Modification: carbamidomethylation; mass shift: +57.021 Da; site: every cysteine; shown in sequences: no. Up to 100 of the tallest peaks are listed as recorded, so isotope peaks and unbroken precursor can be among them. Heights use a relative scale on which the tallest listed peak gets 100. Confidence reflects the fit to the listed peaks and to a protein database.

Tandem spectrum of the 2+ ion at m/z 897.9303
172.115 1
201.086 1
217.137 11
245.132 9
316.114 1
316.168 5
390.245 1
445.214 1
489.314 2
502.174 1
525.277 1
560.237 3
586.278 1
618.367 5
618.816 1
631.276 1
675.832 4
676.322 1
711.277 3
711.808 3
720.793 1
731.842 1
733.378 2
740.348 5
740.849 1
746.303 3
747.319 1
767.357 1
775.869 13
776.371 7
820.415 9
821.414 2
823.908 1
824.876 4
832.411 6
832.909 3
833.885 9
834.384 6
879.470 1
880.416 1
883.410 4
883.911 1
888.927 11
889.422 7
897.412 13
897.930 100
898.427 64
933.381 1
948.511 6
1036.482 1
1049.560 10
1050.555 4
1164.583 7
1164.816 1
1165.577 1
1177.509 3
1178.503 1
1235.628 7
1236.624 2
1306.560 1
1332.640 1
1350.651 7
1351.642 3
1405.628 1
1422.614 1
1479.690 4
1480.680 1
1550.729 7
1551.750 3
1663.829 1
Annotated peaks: int(AE) = 201.086 | a2 = 217.137 | b2 = 245.132 | int(AED) = 316.114 | b3 = 316.168 | y3 = 390.245 | b4 = 445.214 | y4 = 489.314 | y9^2+ = 525.277 | b5 = 560.237 | y5 = 618.367 | b6 = 631.276 | y12^2+ = 675.832 | y13-NH3^2+ = 731.842 | y6 = 733.378 | y13^2+ = 740.348 | y13^2+ isotope = 740.849 | b7 = 746.303 | y14-NH3^2+ = 767.357 | y14^2+ = 775.869 | y14^2+ isotope = 776.371 | y7 = 820.415 | y7 isotope = 821.414 | y15-NH3^2+ = 823.908 | b15^2+ = 824.876 | y15^2+ = 832.411 | y15^2+ isotope = 832.909 | p-H2O^2+ = 888.927 | p-H2O^2+ isotope = 889.422 | p^2+ = 897.930 | p^2+ isotope = 898.427 | y8 = 948.511 | y9 = 1049.560 | y9 isotope = 1050.555 | y10 = 1164.583 | y10 isotope = 1165.577 | b11 = 1177.509 | b11 isotope = 1178.503 | y11 = 1235.628 | y11 isotope = 1236.624 | b12 = 1306.560 | y12-H2O = 1332.640 | y12 = 1350.651 | b13 = 1405.628 | y13 = 1479.690 | y14 = 1550.729 | y15 = 1663.829
Leading candidate: MLAEDADTKSDEVSRK 99%
Elemental formula: C72H123N21O30S | Monoisotopic mass: 1793.8465 Da | Precursor error: -0.3 ppm | Share of listed intensity explained: 86% | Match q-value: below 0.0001 | Source protein: Tropomyosin-2 (Tm2, P09491) | Protein positions: 153-168 | Protein's organism: Drosophila melanogaster | Order not shown by the fragments: S14-R15

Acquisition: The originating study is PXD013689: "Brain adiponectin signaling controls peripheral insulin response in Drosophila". Derived from Drosophila melanogaster. Recorded for this sample: material: whole larvae lysate; extract: anti-Myc immunoprecipitation. The proteins had been digested by trypsin. Data were collected on Q Exactive.